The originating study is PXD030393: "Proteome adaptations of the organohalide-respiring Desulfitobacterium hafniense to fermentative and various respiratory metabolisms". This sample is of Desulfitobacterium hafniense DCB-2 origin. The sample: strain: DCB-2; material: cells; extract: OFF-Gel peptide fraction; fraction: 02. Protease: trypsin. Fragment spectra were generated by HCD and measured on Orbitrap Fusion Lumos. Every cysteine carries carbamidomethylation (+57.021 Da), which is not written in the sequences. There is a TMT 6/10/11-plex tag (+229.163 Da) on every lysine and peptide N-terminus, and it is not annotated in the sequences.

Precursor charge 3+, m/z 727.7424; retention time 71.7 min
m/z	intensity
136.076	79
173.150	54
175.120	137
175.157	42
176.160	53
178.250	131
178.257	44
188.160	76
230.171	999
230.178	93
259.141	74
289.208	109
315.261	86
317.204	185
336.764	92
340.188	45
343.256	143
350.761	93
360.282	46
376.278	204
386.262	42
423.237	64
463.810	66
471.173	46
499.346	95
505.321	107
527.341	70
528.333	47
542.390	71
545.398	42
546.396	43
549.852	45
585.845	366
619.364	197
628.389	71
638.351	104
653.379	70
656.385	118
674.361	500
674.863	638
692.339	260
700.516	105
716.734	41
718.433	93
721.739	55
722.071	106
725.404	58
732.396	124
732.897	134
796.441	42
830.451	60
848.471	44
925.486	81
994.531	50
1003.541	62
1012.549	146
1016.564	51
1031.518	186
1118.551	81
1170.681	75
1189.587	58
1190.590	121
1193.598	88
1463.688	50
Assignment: not identified
Observed mass: 2180.205 Da